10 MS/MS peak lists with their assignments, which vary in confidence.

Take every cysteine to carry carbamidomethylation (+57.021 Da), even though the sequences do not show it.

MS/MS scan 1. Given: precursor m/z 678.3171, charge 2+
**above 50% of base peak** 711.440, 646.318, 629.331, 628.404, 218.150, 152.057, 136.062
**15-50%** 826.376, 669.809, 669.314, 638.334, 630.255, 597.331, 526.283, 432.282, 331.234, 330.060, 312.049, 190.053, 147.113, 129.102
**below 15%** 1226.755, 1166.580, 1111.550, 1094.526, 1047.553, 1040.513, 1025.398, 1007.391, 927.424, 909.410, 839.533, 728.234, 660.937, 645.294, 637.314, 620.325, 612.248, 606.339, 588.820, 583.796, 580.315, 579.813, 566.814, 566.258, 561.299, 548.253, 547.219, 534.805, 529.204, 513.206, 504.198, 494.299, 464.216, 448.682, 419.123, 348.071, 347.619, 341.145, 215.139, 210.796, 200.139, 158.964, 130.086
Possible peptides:
  (ac)-M(ox)DNKT(ph)PVTLAK [confident, 99%]
Modified residues: acetylation on the N-terminus, oxidation on M1 and phosphorylation on T5; Calculated monoisotopic mass: 1354.6204 Da; Matched intensity: 61%; Backbone bonds with an ion: 9 of 10
Fragment ions: y1+ = 147.113, y2+ = 218.150, y3+ = 331.234, y4+ = 432.282, y6+ = 628.404, y9++ = 526.283, y10+ = 1166.580, y10++ = 583.796, b1+ = 190.053, b3+ = 419.123, b4+ = 547.219, b5+ = 728.234, b8+ = 1025.398, b8++ = 513.206, y1-H2O+ = 129.102, y1-NH3+ = 130.086, y2-H2O+ = 200.139, y7-H3PO4+ = 711.440, y8-H3PO4+ = 839.533, y10-H3PO4++ = 534.805, b4-H2O+ = 529.204, b5-H3PO4+ = 630.255, b7-H3PO4+ = 826.376, b8-H3PO4+ = 927.424, b8-H2O+ = 1007.391, b8-H3PO4++ = 464.216, b8-H2O++ = 504.198, b9-H3PO4+ = 1040.513, b10-H3PO4+ = 1111.550, parent-H3PO4++ = 629.331, parent-CH4SO++ = 646.318, parent-H2O++ = 669.314, parent-NH3++ = 669.809, internal TL = 215.139

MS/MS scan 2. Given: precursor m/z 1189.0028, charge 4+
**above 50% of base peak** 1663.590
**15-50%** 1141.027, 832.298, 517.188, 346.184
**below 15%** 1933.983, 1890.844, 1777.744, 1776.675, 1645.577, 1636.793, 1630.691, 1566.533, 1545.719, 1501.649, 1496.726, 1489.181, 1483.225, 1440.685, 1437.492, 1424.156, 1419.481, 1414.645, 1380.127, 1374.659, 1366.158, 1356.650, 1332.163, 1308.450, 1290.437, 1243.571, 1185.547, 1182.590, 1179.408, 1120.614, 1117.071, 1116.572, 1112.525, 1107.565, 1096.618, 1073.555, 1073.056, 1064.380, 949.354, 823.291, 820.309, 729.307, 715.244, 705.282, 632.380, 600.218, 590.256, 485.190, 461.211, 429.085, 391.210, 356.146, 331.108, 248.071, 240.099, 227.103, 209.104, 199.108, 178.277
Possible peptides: no confident match

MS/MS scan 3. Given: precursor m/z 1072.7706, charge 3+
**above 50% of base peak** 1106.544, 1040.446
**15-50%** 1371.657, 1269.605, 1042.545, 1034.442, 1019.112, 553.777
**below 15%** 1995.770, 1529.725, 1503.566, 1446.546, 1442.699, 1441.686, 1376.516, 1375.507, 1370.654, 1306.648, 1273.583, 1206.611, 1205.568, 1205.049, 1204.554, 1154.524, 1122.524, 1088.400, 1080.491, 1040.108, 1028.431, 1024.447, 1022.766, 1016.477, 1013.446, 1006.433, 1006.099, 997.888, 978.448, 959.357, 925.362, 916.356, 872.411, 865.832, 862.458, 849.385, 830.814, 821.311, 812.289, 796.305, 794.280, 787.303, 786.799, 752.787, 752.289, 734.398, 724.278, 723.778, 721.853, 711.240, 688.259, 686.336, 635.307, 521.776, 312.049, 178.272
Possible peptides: unidentified

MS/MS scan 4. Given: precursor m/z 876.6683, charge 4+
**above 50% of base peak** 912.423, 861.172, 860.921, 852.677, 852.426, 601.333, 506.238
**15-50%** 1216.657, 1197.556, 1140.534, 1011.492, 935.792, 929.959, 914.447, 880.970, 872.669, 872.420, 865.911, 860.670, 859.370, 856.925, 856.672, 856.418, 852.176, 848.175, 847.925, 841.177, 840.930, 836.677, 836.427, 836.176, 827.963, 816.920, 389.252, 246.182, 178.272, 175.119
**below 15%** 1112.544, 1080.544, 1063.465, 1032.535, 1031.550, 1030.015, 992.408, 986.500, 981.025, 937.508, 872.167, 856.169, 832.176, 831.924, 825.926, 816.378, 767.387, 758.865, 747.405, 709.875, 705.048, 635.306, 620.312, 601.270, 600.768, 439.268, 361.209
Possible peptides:
  (ac)-SYGRPPPDVEGM(ox)TSLKVDNLTYRTS(ph)PDTLR [probable, 85%]
  (ac)-SYGRPPPDVEGM(ox)TSLKVDNLTYRT(ph)SPDTLR [unlikely, 10%]
  (ac)-SYGRPPPDVEGM(ox)TSLKVDNLT(ph)YRTSPDTLR [unlikely, 5%]
These differ only in where the modification sits.
Modified residues: acetylation on the N-terminus, oxidation on M12 and phosphorylation on S25; Calculated monoisotopic mass: 3502.6440 Da; Matched intensity: 67%; Backbone bonds with an ion: 15 of 29
Fragment ions for the first candidate: y1+ = 175.119, y3+ = 389.252, y5+ = 601.333, y12++ = 758.865, y13++ = 816.378, y14++ = 865.911, y15++ = 929.959, y15+++ = 620.312, y16++ = 986.500, y17++ = 1030.015, y18++ = 1080.544, b4+ = 506.238, b8+ = 912.423, b9+ = 1011.492, b10+ = 1140.534, b11+ = 1197.556, y12-H3PO4++ = 709.875, y13-H3PO4++ = 767.387, y14-H3PO4++ = 816.920, y15-H3PO4++ = 880.970, y16-H3PO4++ = 937.508, y17-H3PO4++ = 981.025, y18-H3PO4++ = 1031.550, a10+ = 1112.544, parent-H3PO4++++ = 852.176, parent-CH4SO++++ = 860.670, parent-H2O++++ = 872.167, parent-NH3++++ = 872.420, internal PPPDVE = 635.306, parent-H3PO4++++ iso1 = 852.426, parent-H3PO4++++ iso2 = 852.677, parent-CH4SO++++ iso1 = 860.921, parent-CH4SO++++ iso2 = 861.172, parent-NH3++++ iso1 = 872.669

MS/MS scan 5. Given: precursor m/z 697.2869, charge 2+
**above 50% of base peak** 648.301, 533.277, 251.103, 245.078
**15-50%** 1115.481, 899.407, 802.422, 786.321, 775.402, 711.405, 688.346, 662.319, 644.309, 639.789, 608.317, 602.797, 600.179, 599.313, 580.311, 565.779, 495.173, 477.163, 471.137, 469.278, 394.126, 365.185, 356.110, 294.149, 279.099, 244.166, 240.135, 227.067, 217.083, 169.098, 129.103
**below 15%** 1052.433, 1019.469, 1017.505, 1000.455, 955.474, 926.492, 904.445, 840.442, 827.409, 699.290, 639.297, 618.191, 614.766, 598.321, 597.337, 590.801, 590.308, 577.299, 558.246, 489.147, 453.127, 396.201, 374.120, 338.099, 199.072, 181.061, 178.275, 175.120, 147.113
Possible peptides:
  DYDTLSKCS(ph)PK [confident, 98%]
Modified residues: phosphorylation on S9; Calculated monoisotopic mass: 1392.5632 Da; Matched intensity: 31%; Backbone bonds with an ion: 7 of 10
Fragment ions: y1+ = 147.113, y2+ = 244.166, y5+ = 699.290, y6+ = 786.321, y7+ = 899.407, y8+ = 1000.455, y9+ = 1115.481, y9++ = 558.246, b2+ = 279.099, b3+ = 394.126, b4+ = 495.173, y1-H2O+ = 129.103, y6-H3PO4+ = 688.346, y9-H3PO4+ = 1017.505, b4-H2O+ = 477.163, b9-H3PO4+ = 1052.433, a2+ = 251.103, parent-H3PO4++ = 648.301

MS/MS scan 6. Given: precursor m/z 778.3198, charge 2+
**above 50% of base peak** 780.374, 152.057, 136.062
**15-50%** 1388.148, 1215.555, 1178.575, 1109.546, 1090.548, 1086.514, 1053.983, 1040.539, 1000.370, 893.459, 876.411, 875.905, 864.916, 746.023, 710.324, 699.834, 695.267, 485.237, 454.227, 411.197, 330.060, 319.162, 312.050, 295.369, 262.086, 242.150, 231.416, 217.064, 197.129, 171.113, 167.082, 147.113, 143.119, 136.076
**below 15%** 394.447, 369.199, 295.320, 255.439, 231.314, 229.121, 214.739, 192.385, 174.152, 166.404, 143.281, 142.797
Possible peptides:
  M(ox)NSS(ph)FLSSSSIGDK [likely, 75%]
  M(ox)NS(ph)SFLSSSSIGDK [unlikely, 20%]
These differ only in where the modification sits.
Fragment ions for the first candidate: y1+ = 147.113, y3+ = 319.162, y8+ = 780.374, y9+ = 893.459, b2+ = 262.086, y11-H3PO4+ = 1109.546

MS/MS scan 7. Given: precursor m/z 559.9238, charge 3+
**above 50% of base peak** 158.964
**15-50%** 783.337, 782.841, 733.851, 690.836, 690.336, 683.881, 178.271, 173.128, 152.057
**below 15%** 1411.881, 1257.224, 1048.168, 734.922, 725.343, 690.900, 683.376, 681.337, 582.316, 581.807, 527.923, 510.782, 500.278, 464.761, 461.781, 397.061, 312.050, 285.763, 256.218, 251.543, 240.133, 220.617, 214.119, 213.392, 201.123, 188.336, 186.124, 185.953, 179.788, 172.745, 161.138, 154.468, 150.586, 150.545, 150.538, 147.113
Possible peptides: no reliable match

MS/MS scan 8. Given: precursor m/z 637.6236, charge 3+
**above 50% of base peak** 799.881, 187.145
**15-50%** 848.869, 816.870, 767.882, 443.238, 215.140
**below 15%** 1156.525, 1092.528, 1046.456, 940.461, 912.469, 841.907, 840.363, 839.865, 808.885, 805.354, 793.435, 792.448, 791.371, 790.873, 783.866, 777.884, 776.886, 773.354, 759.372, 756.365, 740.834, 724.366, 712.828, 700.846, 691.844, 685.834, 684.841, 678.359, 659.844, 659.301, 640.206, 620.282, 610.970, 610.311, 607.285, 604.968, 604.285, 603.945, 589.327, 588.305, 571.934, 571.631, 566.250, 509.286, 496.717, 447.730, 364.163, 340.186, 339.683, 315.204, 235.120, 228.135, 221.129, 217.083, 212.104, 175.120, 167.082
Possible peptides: no reliable match

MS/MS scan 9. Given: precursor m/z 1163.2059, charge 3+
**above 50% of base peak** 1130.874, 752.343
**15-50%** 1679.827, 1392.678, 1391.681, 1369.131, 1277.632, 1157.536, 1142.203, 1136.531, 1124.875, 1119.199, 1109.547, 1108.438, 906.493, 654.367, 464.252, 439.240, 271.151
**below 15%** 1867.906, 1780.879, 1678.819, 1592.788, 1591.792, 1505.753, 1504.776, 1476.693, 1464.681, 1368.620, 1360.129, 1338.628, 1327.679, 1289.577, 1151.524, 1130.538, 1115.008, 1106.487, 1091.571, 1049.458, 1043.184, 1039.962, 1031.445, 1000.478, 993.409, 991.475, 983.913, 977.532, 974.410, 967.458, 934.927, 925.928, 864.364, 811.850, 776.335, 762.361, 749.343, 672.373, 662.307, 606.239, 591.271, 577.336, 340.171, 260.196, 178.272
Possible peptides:
  RNS(ph)VSKPQNSEENASTSSINDANASELLGM(ox)LK [probable, 95%]
Modified residues: phosphorylation on S3 and oxidation on M30; Calculated monoisotopic mass: 3486.5934 Da; Matched intensity: 46%; Backbone bonds with an ion: 12 of 31
Fragment ions: y2+ = 260.196, y4+ = 464.252, y5+ = 577.336, y8+ = 906.493, y9+ = 977.532, y10+ = 1091.571, y12+ = 1277.632, y13+ = 1391.681, y15+ = 1591.792, y16+ = 1678.819, y26++ = 1368.620, b2+ = 271.151, b6+ = 752.343, y13-CH4SO+ = 1327.679, y26-NH3++ = 1360.129, b3-H3PO4+ = 340.171, b4-H3PO4+ = 439.240, b5-H2O+ = 606.239, b6-H3PO4+ = 654.367, b12-H3PO4+ = 1338.628, b14-H3PO4++ = 762.361, b18-NH3++ = 983.913, b19-H2O++ = 1039.962, parent-H3PO4+++ = 1130.538, parent-NH3+++ = 1157.536, y13+ iso1 = 1392.678, y15+ iso1 = 1592.788

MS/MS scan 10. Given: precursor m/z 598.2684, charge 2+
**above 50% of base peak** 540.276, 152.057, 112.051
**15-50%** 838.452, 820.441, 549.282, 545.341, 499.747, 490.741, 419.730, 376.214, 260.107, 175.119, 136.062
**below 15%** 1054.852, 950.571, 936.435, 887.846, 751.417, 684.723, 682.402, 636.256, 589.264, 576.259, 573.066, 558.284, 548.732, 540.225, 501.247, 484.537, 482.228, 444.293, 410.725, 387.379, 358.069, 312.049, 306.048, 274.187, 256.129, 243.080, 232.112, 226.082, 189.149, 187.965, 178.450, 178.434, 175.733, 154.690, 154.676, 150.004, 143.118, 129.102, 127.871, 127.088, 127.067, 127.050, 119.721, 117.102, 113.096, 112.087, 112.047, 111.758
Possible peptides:
  VCSS(ph)HTGLVR [probable, 95%]
Modified residues: phosphorylation on S4; Calculated monoisotopic mass: 1194.5217 Da; Matched intensity: 32%; Backbone bonds with an ion: 7 of 9
Fragment ions: y1+ = 175.119, y2+ = 274.187, y4+ = 444.293, y5+ = 545.341, y6+ = 682.402, y8+ = 936.435, y9++ = 548.732, b2+ = 260.107, y7-H3PO4+ = 751.417, y7-H3PO4++ = 376.214, y8-H3PO4+ = 838.452, y8-H3PO4++ = 419.730, y9-H3PO4++ = 499.747, y9-NH3++ = 540.225, a2+ = 232.112, parent-H3PO4++ = 549.282, parent-H2O++ = 589.264, imm R-NH3 = 112.087

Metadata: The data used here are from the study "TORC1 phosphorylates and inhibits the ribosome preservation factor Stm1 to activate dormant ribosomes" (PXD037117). Species listed for the study: Saccharomyces cerevisiae and Homo sapiens. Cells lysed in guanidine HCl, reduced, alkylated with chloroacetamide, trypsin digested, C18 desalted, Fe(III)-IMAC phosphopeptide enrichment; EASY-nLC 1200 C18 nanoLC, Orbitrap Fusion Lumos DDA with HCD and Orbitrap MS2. Measured on Orbitrap Fusion Lumos.